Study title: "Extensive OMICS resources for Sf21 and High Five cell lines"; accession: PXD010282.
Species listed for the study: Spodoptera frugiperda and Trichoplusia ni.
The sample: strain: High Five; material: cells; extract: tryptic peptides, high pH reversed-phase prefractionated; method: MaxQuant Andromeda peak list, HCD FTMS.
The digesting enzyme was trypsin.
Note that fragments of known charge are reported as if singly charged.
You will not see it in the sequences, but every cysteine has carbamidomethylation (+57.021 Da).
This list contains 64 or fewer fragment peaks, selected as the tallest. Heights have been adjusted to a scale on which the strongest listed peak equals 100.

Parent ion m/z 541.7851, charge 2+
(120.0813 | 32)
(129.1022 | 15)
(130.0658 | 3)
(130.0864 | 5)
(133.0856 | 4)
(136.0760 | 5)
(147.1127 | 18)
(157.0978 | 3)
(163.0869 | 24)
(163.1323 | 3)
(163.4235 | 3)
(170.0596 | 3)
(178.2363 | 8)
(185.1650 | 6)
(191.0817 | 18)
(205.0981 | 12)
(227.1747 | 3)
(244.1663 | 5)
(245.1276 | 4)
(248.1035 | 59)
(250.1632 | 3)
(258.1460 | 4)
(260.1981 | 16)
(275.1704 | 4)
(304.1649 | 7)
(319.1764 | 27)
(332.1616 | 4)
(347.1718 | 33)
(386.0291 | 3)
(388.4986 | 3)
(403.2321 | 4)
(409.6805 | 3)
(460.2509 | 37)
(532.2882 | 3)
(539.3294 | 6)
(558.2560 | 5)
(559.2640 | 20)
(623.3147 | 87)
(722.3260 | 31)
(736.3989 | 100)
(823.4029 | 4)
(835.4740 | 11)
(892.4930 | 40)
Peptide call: [Carbamyl]-FGVIYGGAQK, probability 0.85
PTMs: carbamylation on the N-terminus
Formula: C50H75N13O14
Error: +0.0 ppm
Matched intensity: 76%
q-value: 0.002
From protein: Phosphoserine aminotransferase (LOC113500574, A0A7E5W997)
Neutral mass: 1081.556 Da
Order taken from the database: G7-A8
Peak identities: 147.1127 [y1] | 275.1704 [y2] | 403.2321 [y4] | 736.3989 [y7] | 835.4740 [y8] | 892.4930 [y9] | 191.0817 [b1] | 248.1035 [b2] | 347.1718 [b3] | 460.2509 [b4] | 623.3147 [b5] | 129.1022 [y1-H2O] | 130.0864 [y1-NH3] | 258.1460 [y2-NH3] | 163.0869 [a1] | 319.1764 [a3] | 157.0978 [internal-GV] | 120.0813 [immonium F] | 136.0760 [immonium Y]